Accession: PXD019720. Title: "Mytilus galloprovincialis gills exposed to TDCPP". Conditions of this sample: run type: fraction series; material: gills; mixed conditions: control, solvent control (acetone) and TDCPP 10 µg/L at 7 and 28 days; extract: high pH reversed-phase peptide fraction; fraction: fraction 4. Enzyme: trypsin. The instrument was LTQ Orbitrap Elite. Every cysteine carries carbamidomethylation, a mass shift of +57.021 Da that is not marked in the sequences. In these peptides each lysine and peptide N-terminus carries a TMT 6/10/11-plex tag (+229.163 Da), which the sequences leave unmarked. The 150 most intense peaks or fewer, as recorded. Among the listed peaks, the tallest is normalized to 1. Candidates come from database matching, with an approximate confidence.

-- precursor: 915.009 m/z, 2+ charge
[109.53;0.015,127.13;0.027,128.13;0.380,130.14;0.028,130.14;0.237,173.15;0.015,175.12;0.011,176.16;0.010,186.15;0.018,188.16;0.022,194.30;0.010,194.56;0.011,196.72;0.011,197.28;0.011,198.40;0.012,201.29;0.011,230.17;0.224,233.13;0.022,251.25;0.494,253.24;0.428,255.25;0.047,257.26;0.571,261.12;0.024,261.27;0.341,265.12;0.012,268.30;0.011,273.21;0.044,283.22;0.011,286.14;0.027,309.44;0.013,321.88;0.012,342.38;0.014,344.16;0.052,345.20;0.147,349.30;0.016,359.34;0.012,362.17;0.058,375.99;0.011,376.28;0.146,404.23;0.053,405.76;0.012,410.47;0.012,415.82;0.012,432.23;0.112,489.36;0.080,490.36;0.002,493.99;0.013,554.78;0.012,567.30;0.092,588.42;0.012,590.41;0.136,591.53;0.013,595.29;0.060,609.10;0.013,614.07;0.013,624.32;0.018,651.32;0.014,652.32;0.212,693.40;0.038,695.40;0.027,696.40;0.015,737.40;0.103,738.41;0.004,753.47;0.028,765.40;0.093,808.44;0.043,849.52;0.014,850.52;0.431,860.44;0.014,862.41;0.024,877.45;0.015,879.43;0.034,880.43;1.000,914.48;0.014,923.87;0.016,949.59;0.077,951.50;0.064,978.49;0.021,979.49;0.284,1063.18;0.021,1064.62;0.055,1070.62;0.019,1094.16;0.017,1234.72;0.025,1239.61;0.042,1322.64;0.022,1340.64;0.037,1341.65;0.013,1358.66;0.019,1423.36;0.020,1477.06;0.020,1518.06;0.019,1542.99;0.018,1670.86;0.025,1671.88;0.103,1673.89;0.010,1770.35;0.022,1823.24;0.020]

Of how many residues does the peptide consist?
12 amino acid residues.

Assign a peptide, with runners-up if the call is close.
DSYGIDVPYTIK, near certain, 99%

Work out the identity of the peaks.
{"376.28": "y1", "489.36": "y2", "590.41": "y3", "753.47": "y4", "850.52": "y5", "949.59": "y6", "1064.62": "y7", "1234.72": "y9", "345.20": "b1", "432.23": "b2", "595.29": "b3", "652.32": "b4", "765.40": "b5", "880.43": "b6", "979.49": "b7", "1239.61": "b9", "862.41": "b6-H2O", "1322.64": "b10-H2O", "404.23": "a2", "567.30": "a3", "624.32": "a4", "737.40": "a5", "951.50": "a7", "233.13": "int(PY-CO)", "261.12": "int(PY)", "265.12": "int(YT)", "286.14": "int(GID)", "344.16": "int(PYT-H2O)", "362.17": "int(PYT)", "230.17": "cleaved tag", "127.13": "reporter", "128.13": "reporter", "130.14": "reporter", "130.14": "reporter", "490.36": "y2 13C", "738.41": "a5 13C"}

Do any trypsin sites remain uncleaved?
It has none.

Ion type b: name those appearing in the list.
b1, b2, b3, b4, b5, b6, b7 and b9.

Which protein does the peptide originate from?
Omega-crystallin (MGAL_10B023521, A0A8B6GKQ4), residues 111 to 122 (not unique: other genes encoding it, 1).